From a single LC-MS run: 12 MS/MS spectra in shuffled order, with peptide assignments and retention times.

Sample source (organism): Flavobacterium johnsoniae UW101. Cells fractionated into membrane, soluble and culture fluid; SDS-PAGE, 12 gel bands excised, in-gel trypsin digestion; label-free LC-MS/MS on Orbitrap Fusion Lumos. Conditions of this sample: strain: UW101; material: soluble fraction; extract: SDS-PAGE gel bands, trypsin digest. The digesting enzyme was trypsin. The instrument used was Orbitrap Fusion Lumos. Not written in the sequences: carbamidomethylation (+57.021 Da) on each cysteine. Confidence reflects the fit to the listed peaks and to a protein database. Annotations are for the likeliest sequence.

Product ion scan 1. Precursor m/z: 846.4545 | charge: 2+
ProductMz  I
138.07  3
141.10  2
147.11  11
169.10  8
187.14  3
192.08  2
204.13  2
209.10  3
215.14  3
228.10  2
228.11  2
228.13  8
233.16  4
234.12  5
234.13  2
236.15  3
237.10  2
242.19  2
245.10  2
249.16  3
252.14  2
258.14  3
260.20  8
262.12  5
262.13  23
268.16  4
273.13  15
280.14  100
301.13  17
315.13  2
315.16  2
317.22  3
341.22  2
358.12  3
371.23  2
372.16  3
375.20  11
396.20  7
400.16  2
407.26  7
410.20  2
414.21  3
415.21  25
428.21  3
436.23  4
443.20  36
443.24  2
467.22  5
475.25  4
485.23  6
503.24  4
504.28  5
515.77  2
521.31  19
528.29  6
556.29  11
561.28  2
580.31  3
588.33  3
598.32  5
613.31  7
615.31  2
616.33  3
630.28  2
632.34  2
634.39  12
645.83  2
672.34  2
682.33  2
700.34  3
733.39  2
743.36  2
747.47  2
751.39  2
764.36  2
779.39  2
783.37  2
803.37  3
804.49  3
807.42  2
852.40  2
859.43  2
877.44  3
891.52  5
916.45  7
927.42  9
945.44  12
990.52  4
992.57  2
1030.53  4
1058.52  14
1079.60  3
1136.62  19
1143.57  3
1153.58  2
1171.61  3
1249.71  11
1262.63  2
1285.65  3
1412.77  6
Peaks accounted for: {"y1": 147.11, "y2": 260.20, "y3": 407.26, "y4": 521.31, "y5": 634.39, "y6": 747.47, "y7": 804.49, "y8": 891.52, "y9": 992.57, "y10": 1079.60, "y11": 1136.62, "y12": 1249.71, "y13": 1412.77, "b3": 280.14, "b4": 443.20, "b5": 556.29, "b6": 613.31, "b7": 700.34, "b10": 945.44, "b11": 1058.52, "b12": 1171.61, "b13": 1285.65, "y2-H2O": 242.19, "y4-NH3": 504.28, "b3-H2O": 262.13, "b7-H2O": 682.33, "b8-H2O": 783.37, "b10-H2O": 927.42, "a3": 252.14, "a4": 415.21, "a5": 528.29, "a7": 672.34, "a11": 1030.53, "internal AH": 209.10, "internal IN": 228.13, "internal NF-CO": 234.12, "internal IGS": 258.14, "internal NF": 262.12, "internal HY-CO": 273.13, "internal HY": 301.13, "internal IIN": 341.22, "internal SGII": 371.23, "internal AHY": 372.16, "internal INF": 375.20, "internal HYI": 414.21}
Putative IDs: {"AAHYIGSTSGIINFIK": "99%"}
tR = 34.5 min

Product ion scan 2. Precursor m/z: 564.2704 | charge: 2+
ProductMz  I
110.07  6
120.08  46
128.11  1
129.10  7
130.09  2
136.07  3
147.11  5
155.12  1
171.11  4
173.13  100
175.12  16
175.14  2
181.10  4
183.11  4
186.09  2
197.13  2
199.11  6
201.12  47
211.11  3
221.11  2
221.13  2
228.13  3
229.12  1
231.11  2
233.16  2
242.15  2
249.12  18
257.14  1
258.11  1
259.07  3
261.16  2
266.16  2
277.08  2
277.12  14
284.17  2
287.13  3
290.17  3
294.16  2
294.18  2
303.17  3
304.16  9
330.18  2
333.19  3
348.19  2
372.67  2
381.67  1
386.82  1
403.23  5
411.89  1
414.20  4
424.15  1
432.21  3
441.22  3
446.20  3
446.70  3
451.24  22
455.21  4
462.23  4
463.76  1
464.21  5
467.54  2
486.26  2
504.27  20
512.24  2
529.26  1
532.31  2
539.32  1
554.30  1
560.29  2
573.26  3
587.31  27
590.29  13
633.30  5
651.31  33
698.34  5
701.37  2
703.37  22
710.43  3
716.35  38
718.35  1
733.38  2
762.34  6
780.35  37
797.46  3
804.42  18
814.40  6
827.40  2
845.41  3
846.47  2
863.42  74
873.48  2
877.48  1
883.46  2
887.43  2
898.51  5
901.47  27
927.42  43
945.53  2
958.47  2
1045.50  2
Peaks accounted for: {"y1": 175.12, "y2": 304.16, "y3": 403.23, "y4": 504.27, "y5": 651.31, "y6": 780.35, "y7": 927.42, "y7²⁺": 464.21, "b2": 201.12, "b3": 348.19, "y2-NH3": 287.13, "y4-H2O": 486.26, "y5-CH4SO": 587.31, "y5-H2O": 633.30, "y6-CH4SO": 716.35, "y6-H2O": 762.34, "y6-H2O²⁺": 381.67, "y7-CH4SO": 863.42, "y7-CH4SO²⁺": 432.21, "y7-H2O²⁺": 455.21, "y8-NH3²⁺": 512.24, "b2-H2O": 183.11, "b3-H2O": 330.18, "a2": 173.13, "internal VE-H2O": 211.11, "internal VE": 229.12, "internal LF-CO": 233.16, "internal FE-CO": 249.12, "internal EM[+15.9949]-H2O": 259.07, "internal LF": 261.16, "internal EM[+15.9949]": 277.08, "internal FE": 277.12, "internal FEM[+15.9949]": 424.15, "immonium F": 120.08}
Putative IDs: {"SLFEM[+15.9949]TVER": "99%"}
tR = 29.6 min

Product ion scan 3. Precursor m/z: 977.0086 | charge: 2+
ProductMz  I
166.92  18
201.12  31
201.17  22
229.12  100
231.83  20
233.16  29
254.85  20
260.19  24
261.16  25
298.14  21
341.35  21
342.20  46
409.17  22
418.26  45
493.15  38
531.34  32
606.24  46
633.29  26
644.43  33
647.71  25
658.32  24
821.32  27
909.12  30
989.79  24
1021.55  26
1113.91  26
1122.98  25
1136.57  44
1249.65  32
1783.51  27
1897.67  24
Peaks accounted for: {"y2": 260.19, "y4": 418.26, "y5": 531.34, "y6": 644.43, "y9": 1021.55, "y10": 1136.57, "y11": 1249.65, "b2": 229.12, "b3": 342.20, "a2": 201.12, "internal LF-CO": 233.16, "internal LF": 261.16, "internal DDFD": 493.15}
Putative IDs: {"LDLFSQLDDFDIISALK": "99%"}
tR = 54.5 min

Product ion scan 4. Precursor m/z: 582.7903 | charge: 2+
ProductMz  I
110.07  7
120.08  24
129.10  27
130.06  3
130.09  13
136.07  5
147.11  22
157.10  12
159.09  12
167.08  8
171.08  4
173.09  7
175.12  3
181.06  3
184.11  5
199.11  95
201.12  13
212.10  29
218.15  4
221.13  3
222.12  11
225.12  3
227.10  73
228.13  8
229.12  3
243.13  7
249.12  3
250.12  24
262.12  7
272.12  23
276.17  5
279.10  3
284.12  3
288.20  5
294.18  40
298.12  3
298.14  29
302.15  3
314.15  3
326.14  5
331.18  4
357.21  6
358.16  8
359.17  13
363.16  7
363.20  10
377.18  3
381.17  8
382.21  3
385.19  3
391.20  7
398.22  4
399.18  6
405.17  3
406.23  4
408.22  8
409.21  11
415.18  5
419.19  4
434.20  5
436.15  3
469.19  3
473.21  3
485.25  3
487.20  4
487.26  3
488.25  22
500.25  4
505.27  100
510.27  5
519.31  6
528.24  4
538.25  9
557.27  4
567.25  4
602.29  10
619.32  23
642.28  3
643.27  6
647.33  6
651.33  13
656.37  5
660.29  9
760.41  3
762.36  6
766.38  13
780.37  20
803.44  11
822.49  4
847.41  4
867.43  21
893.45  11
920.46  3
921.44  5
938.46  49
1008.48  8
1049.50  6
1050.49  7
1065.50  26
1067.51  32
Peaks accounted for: {"y1": 147.11, "y2": 294.18, "y3": 409.21, "y4": 538.25, "y5": 651.33, "y6": 780.37, "y7": 893.45, "y8": 1008.48, "y9": 1065.50, "b2": 157.10, "b3": 272.12, "y1-NH3": 130.09, "y2-H2O": 276.17, "y3-H2O": 391.20, "y6-H2O": 762.36, "a2": 129.10, "internal DIE": 358.16, "internal GDIE": 415.18, "internal ELED": 487.20, "immonium F": 120.08}
Putative IDs: {"VGDIELEDFK": "99%"}
tR = 34.4 min

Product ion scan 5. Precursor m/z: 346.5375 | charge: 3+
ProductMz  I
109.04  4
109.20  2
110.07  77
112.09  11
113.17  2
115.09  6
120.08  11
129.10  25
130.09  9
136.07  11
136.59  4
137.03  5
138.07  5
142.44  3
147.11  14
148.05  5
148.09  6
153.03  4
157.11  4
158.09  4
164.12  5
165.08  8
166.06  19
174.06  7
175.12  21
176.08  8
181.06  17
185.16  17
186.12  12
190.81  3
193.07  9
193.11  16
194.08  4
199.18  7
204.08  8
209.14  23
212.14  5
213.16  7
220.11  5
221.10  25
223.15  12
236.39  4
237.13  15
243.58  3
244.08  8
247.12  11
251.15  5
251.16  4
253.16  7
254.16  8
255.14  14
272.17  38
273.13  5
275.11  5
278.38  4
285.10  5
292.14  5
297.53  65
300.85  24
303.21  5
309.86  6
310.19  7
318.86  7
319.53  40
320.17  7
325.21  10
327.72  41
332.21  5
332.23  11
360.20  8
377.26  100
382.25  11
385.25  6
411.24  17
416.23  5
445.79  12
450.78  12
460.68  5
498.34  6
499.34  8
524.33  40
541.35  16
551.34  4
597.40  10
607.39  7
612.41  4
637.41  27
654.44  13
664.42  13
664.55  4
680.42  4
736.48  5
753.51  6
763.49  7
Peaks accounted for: {"y1": 175.12, "y2": 272.17, "y2²⁺": 136.59, "y4": 541.35, "y5": 654.44, "y5²⁺": 327.72, "y6": 753.51, "y6²⁺": 377.26, "y7²⁺": 445.79, "y7³⁺": 297.53, "b2": 285.10, "y1-H2O": 157.11, "y1-NH3": 158.09, "y2-H2O": 254.16, "y2-NH3": 255.14, "y3-NH3": 411.24, "y4-NH3": 524.33, "y5-NH3": 637.41, "y6-NH3": 736.48, "b2-CH4SO": 221.10, "b3-CH4SO": 320.17, "parent-CH4SO³⁺": 325.21, "immonium H": 110.07, "immonium R-NH3": 112.09}
Putative IDs: {"M[+15.9949]HVIIRPR": "99%"}
tR = 21.8 min

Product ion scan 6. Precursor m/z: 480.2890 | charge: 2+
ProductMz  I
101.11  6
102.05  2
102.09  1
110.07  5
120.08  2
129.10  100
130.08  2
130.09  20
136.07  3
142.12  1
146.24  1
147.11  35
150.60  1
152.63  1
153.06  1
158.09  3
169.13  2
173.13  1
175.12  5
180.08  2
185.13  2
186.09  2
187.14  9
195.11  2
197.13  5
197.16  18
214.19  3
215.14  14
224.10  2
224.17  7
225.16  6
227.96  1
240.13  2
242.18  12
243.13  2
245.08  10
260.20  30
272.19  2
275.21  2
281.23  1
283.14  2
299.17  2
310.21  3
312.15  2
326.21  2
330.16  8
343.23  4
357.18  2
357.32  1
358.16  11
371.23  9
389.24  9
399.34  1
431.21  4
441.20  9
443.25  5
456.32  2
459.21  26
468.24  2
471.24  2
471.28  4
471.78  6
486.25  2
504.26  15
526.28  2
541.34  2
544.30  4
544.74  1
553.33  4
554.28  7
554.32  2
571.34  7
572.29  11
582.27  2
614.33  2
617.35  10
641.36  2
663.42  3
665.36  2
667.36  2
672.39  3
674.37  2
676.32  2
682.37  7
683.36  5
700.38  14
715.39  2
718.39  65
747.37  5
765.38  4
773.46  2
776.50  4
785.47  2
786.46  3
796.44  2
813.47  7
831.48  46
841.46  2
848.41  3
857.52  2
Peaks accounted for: {"y1": 147.11, "y2": 260.20, "y3": 389.24, "y4": 504.26, "y5": 617.35, "y6": 718.39, "y7": 831.48, "b2": 242.18, "b3": 343.23, "b4": 456.32, "b5": 571.34, "b6": 700.38, "b7": 813.47, "y1-H2O": 129.10, "y1-NH3": 130.09, "y3-H2O": 371.23, "y4-H2O": 486.25, "b2-H2O": 224.17, "b2-NH3": 225.16, "b3-NH3": 326.21, "b5-H2O": 553.33, "b5-NH3": 554.32, "b6-H2O": 682.37, "b6-NH3": 683.36, "b7-NH3": 796.44, "a1": 101.11, "a2": 214.19, "a6": 672.39, "a7": 785.47, "parent-H2O²⁺": 471.28, "parent-NH3²⁺": 471.78, "internal LT-CO": 187.14, "internal LT-H2O": 197.13, "internal LT": 215.14, "internal EI": 243.13, "internal DE": 245.08, "internal TID-H2O": 312.15, "internal TID": 330.16, "internal IDE": 358.16, "internal LTID": 443.25, "internal TIDE": 459.21, "internal IDEI": 471.24, "immonium E": 102.05}
Putative IDs: {"KLTIDEIK": "99%"}
tR = 25.3 min

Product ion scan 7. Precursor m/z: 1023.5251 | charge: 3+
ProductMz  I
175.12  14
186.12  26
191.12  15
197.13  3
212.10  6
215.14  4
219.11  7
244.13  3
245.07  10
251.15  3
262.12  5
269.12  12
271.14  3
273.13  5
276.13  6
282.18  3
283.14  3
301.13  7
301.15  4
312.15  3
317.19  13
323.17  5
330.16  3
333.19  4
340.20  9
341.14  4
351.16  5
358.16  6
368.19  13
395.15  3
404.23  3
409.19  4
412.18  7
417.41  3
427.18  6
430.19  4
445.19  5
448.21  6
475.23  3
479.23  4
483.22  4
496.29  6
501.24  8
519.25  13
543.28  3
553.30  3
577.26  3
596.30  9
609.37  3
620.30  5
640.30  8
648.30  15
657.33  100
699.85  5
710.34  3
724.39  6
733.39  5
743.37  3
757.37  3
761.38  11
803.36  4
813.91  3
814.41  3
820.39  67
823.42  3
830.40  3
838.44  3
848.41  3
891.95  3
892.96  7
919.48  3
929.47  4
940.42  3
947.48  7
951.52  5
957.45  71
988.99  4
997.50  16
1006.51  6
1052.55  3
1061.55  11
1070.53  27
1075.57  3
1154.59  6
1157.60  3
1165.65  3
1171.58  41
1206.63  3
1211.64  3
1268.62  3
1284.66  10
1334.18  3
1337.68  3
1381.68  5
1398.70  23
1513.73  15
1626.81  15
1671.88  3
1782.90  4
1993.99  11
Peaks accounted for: {"y1": 175.12, "y3": 317.19, "y6": 657.33, "y7": 820.39, "y8": 957.45, "y8²⁺": 479.23, "y9": 1070.53, "y10": 1171.58, "y11": 1284.66, "y12": 1398.70, "y12²⁺": 699.85, "y13": 1513.73, "y13²⁺": 757.37, "y14": 1626.81, "y14²⁺": 813.91, "y16": 1782.90, "y16²⁺": 891.95, "y18": 1993.99, "y18²⁺": 997.50, "y19²⁺": 1061.55, "y21²⁺": 1154.59, "b2": 219.11, "b3": 276.13, "b4": 404.23, "b5": 519.25, "b6": 648.30, "b7": 761.38, "b8": 848.41, "b9": 947.48, "b10": 1075.57, "b17²⁺": 892.96, "b22²⁺": 1206.63, "y6-NH3": 640.30, "y7-NH3": 803.36, "y8-NH3": 940.42, "y12-NH3": 1381.68, "y18-NH3²⁺": 988.99, "b5-H2O": 501.24, "b7-H2O": 743.37, "b8-H2O": 830.40, "b9-H2O": 929.47, "a2": 191.12, "a6": 620.30, "a7": 733.39, "a9": 919.48, "internal GK": 186.12, "internal LT-H2O": 197.13, "internal PN": 212.10, "internal LT": 215.14, "internal KD": 244.13, "internal DE": 245.07, "internal LH": 251.15, "internal PNG": 269.12, "internal NGV": 271.14, "internal HY-CO": 273.13, "internal HY": 301.13, "internal GKD": 301.15, "internal EIS-H2O": 312.15, "internal EIS": 330.16, "internal FGK": 333.19, "internal KPN": 340.20, "internal PNE": 341.14, "internal DEI": 358.16, "internal PNGV": 368.19, "internal PNEA": 412.18, "internal GKDE": 430.19, "internal DEIS": 445.19, "internal FGKD": 448.21, "internal PNEAA": 483.22, "internal PNGVLD": 596.30, "y14²⁺ M+1": 814.41}
Putative IDs: {"AFGKDEISVKPNGVLDNLTLHYPNEAAR": "99%"}
tR = 34.3 min

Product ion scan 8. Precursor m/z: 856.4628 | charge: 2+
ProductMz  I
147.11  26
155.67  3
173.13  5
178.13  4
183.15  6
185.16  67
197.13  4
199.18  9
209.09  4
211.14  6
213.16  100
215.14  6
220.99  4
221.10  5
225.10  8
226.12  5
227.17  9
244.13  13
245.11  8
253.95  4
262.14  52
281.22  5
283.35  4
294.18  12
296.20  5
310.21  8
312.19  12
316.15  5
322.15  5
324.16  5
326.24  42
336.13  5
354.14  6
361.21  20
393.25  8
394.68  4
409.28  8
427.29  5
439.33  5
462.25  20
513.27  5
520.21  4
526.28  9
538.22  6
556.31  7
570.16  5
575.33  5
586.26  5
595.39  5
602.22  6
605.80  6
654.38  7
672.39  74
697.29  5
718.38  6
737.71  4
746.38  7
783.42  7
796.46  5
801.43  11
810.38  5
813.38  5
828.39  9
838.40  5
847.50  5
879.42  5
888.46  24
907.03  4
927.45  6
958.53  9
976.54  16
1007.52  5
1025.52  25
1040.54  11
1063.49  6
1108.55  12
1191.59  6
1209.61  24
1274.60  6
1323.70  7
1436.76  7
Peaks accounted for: {"y1": 147.11, "y2": 262.14, "y3": 361.21, "y4": 462.25, "y5": 575.33, "y6": 672.39, "y7": 801.43, "y8": 888.46, "y9": 1025.52, "y9²⁺": 513.27, "b2": 213.16, "b3": 326.24, "b4": 439.33, "b9": 1040.54, "b14²⁺": 783.42, "y2-H2O": 244.13, "y2-NH3": 245.11, "y6-H2O": 654.38, "y9-H2O": 1007.52, "y10-CH4SO": 1108.55, "y11-CH4SO": 1209.61, "b8-CH4SO": 847.50, "b9-CH4SO": 976.54, "a2": 185.16, "internal PL-CO": 183.15, "internal LT-H2O": 197.13, "internal LL-CO": 199.18, "internal PL": 211.14, "internal LT": 215.14, "internal HS": 225.10, "internal LL": 227.17, "internal PLT-H2O": 294.18, "internal PLT": 312.19, "internal TVD": 316.15, "internal HSE-H2O": 336.13, "internal HSE": 354.14, "internal VLLT": 427.29, "internal PLTVD": 526.28}
Putative IDs: {"IVLLTM[+15.9949]HSEPLTVDK": "99%"}
tR = 31.2 min

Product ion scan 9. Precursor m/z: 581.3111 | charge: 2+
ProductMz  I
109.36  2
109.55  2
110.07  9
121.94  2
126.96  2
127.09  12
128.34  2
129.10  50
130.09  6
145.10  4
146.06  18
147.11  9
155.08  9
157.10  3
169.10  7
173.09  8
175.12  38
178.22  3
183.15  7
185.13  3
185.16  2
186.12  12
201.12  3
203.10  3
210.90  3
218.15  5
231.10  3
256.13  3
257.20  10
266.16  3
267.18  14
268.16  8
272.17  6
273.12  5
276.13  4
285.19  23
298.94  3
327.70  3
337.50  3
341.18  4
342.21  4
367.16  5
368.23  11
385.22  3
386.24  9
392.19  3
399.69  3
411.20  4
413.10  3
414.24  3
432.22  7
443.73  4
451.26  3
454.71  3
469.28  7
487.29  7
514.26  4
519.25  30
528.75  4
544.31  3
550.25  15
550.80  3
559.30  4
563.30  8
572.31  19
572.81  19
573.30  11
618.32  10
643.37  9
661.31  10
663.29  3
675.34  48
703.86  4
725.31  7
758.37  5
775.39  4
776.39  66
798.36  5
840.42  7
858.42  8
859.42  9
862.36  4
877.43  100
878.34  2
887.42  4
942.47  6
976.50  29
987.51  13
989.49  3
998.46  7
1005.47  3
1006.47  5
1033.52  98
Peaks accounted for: {"y1": 175.12, "y4": 432.22, "y5": 519.25, "y6": 618.32, "y7": 675.34, "y8": 776.39, "y9": 877.43, "y10": 976.50, "y11": 1033.52, "b2": 186.12, "b3": 285.19, "b4": 386.24, "b5": 487.29, "b6": 544.31, "b7": 643.37, "b11": 987.51, "y2-NH3": 273.12, "y8-H2O": 758.37, "y9-H2O": 859.42, "b2-NH3": 169.10, "b3-H2O": 267.18, "b3-NH3": 268.16, "b4-H2O": 368.23, "b5-H2O": 469.28, "a3": 257.20, "parent-H2O²⁺": 572.31, "internal GV-CO": 129.10, "internal GV": 157.10, "internal VT": 201.12, "internal TT": 203.10, "parent-H2O²⁺ M+1": 572.81}
Putative IDs: {"KGVTTGVSAADR": "99%"}
tR = 19.5 min

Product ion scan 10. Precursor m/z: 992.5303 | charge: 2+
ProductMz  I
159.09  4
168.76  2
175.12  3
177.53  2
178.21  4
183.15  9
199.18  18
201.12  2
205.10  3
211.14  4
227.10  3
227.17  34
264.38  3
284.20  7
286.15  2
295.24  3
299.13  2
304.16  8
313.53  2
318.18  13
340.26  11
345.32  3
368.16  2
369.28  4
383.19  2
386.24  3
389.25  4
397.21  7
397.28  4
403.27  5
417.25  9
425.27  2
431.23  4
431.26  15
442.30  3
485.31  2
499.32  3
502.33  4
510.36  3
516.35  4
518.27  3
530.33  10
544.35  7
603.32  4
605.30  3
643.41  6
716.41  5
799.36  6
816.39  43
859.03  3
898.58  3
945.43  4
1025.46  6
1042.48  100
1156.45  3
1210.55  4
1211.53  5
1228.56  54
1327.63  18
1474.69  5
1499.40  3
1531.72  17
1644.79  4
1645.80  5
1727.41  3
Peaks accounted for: {"y1": 175.12, "y5": 431.23, "y6": 518.27, "y7": 605.30, "y9": 816.39, "y10": 945.43, "y11": 1042.48, "y12": 1228.56, "y13": 1327.63, "y14": 1474.69, "y15": 1531.72, "y16": 1644.79, "b2": 227.17, "b3": 340.26, "b5": 510.36, "y9-NH3": 799.36, "y11-NH3": 1025.46, "y12-H2O": 1210.55, "y12-NH3": 1211.53, "a2": 199.18, "internal GF": 205.10, "internal PE": 227.10, "internal IIG": 284.20, "internal VW": 286.15, "internal PNS": 299.13, "internal GFV": 304.16, "internal IGF": 318.18, "internal LIIG": 397.28, "internal IGFV": 417.25, "internal IIGF": 431.26, "immonium W": 159.09, "y16 M+1": 1645.80}
Putative IDs: {"LLIIGFVWPEPNSSAAGGR": "99%"}
tR = 46.7 min

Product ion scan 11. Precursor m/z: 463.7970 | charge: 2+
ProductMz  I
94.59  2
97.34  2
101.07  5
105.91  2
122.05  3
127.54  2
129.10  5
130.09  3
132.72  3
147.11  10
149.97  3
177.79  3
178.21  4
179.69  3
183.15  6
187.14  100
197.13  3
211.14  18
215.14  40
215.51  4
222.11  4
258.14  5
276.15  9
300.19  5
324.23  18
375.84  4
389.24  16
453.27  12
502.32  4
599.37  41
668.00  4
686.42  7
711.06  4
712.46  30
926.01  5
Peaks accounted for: {"y1": 147.11, "y2": 276.15, "y3": 389.24, "y4": 502.32, "y5": 599.37, "y5²⁺": 300.19, "y6": 712.46, "b2": 215.14, "y1-H2O": 129.10, "y1-NH3": 130.09, "y2-H2O": 258.14, "b2-H2O": 197.13, "a2": 187.14, "internal IP-CO": 183.15, "internal IP": 211.14, "internal IIP": 324.23, "internal PLLE": 453.27}
Putative IDs: {"TIIPLLEK": "99%"}
tR = 36.4 min

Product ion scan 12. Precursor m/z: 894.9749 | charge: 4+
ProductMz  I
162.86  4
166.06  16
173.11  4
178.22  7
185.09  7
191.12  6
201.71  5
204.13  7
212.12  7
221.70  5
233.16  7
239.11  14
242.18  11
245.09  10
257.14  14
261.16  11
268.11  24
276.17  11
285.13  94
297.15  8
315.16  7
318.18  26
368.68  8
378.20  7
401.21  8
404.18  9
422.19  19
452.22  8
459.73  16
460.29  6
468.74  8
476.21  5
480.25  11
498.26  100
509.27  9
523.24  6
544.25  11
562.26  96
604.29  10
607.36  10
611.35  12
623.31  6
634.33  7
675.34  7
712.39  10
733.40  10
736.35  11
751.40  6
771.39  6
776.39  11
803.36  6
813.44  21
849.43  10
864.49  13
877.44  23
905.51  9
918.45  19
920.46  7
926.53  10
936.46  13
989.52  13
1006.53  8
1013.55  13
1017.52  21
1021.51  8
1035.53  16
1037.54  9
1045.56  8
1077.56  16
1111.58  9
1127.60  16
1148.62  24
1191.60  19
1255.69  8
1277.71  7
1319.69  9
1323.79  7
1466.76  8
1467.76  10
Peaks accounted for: {"y2": 204.13, "y3": 261.16, "y4": 318.18, "y6": 562.26, "y7": 675.34, "y8": 776.39, "y9": 877.44, "y11": 1077.56, "y12": 1191.60, "y13": 1319.69, "y14": 1466.76, "b2": 285.13, "b3": 422.19, "b4": 523.24, "b6": 736.35, "b6²⁺": 368.68, "b7": 849.43, "b8": 936.46, "b8²⁺": 468.74, "b9": 1035.53, "b10": 1148.62, "b12²⁺": 712.39, "b17²⁺": 1006.53, "y5-CH4SO": 401.21, "y6-CH4SO": 498.26, "y7-CH4SO": 611.35, "y9-CH4SO": 813.44, "y10-CH4SO": 926.53, "y11-CH4SO": 1013.55, "y12-CH4SO": 1127.60, "b3-H2O": 404.18, "b5-H2O": 604.29, "b8-H2O": 918.45, "b8-H2O²⁺": 459.73, "b9-H2O": 1017.52, "b9-H2O²⁺": 509.27, "a2": 257.14, "internal HT": 239.11, "internal LK": 242.18, "internal PM[+15.9949]": 245.09, "internal KF": 276.17, "internal TVN-H2O": 297.15, "internal TVN": 315.16, "internal HTVN": 452.22, "internal KFLA": 460.29, "internal AFEQ": 476.21, "y14 M+1": 1467.76}
Putative IDs: {"FHHTVNLSVLKFLAFEQVFKNSLTTLPM[+15.9949]GGGK": "99%"}
tR = 41.0 min